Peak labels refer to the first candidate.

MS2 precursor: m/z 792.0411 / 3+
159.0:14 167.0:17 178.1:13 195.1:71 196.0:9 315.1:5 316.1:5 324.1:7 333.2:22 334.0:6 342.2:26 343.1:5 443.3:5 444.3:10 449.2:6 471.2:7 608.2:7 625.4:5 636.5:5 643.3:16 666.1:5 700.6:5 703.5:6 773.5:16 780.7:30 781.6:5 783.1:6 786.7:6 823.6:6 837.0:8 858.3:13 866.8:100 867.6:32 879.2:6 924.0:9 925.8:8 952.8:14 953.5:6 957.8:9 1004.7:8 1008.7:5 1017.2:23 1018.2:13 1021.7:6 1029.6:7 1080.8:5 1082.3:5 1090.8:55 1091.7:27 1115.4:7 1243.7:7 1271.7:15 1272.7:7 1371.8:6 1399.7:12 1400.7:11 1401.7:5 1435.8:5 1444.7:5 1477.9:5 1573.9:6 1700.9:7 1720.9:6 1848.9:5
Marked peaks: 159.0 Imm-W | 167.0 a2 or y2 2+ | 178.1 b2-NH3 | 195.1 b2 | 316.1 y2-NH3 | 324.1 b3-H2O | 333.2 y2 | 342.2 b3 | 444.3 y3-NH3 | 471.2 b4 | 636.5 y10 2+ | 643.3 b6 | 703.5 y5 | 866.8 y14 2+ | 924.0 y15 2+ | 952.8 y16 2+ | 957.8 b17 2+ | 1017.2 y17 2+ | 1021.7 b18 2+ | 1090.8 y18 2+ | 1115.4 y9 | 1271.7 y10 | 1272.7 y10 13C
Candidates:
  GHFEGDPTVYRPEGELEQWK, probability 99%
Modifications: none; Elemental formula: C107H152N28O34; Monoisotopic mass: 2373.1026 Da; Precursor error: -0.5 ppm; Explained intensity: 57%; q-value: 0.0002; Observed mass: 2373.101 Da; Residues the ladder does not order: G1-H2, P7-Y10, P12-E15, L16-E17, W19-K20

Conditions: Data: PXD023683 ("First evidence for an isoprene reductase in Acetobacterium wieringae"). Sample conditions: organism: enrichment culture (Acetobacterium wieringae and Comamonas sp.); material: cells; medium: H2/bicarbonate minimal medium; treatment: no isoprene; time: 10 days. Proteins were cut into peptides with trypsin. Fragmentation was carried out by HCD, with Orbitrap Fusion Lumos as the instrument. The fragment scans are low resolution (about ±0.5 m/z).